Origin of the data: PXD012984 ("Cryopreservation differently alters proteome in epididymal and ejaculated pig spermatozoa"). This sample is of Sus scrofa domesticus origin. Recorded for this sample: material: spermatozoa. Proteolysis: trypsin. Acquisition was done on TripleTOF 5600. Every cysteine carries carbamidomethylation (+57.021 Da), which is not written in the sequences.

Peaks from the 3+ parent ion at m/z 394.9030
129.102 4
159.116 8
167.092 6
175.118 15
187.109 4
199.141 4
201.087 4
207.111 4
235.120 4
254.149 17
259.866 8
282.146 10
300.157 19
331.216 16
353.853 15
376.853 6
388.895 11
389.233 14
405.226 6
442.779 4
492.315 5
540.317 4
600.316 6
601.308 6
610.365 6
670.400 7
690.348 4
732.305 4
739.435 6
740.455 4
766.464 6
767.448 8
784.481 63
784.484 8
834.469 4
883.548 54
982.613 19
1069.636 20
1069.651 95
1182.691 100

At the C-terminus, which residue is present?
Arginine, i.e. R.

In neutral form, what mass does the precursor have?
Take the m/z, subtract 1.00728, multiply what remains by 3, and you get 1181.687 Da.

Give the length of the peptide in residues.
10 residues in total.

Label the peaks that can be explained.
{"y1 +R": 175.118, "y2 +R": 331.216, "y6": 784.481, "y7 +V": 883.548, "y8 +V": 982.613, "y9 +S": 1069.651, "b2 +(+42.01)-AS": 201.087, "b3 +V": 300.157, "y5-NH3": 670.400, "y6-H2O": 766.464, "y6-NH3": 767.448, "b3-H2O": 282.146, "b8-H2O": 834.469, "p-H2O^3+": 388.895, "p-NH3^3+": 389.233, "p": 1182.691, "int SV": 187.109, "int PLKDR": 610.365}

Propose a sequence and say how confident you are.
1. (+42.01)-ASVVPLKDRR [99%]

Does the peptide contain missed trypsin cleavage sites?
Cleavage was missed after K7 and R9, for a total of 2.

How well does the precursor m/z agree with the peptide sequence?
Calculated m/z: 394.9033; error: -0.7 ppm.